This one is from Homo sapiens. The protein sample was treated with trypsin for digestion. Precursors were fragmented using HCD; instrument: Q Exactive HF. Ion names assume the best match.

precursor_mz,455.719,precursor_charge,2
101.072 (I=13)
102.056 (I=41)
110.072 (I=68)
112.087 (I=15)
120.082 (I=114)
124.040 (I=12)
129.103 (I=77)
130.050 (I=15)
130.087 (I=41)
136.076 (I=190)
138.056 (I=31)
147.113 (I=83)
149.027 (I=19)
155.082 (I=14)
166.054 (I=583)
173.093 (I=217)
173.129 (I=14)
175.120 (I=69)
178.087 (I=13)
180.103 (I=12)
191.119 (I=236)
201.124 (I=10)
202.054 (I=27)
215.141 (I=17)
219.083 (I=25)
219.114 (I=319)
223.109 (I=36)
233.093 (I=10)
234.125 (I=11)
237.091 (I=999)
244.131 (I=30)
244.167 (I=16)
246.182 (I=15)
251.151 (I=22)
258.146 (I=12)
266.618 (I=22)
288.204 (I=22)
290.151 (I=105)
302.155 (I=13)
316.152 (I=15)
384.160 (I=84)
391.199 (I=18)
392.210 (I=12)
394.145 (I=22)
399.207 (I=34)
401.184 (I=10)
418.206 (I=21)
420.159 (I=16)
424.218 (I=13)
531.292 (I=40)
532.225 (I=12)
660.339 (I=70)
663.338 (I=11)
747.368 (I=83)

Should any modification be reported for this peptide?
No, none to report.

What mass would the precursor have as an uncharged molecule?
Computed: 909.423 Da. Method: (m/z − 1.00728) × 2.

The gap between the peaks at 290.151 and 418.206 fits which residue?
gap=128.055; residue=glutamine (Q); residue mass=128.059

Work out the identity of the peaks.
101.07 imm(Q), 102.06 imm(E), 112.09 imm(R-17), 136.08 imm(Y), 175.12 y1, 223.11 a2, 233.09 b2-18, 290.15 y2, 401.18 y3-17, 418.21 y3, 531.29 y4, 660.34 y5, 747.37 y6

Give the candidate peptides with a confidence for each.
YSEIQDR
Confidence: 0.99
Other contenders: -

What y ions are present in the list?
y1, y2, y3, y4, y5 and y6.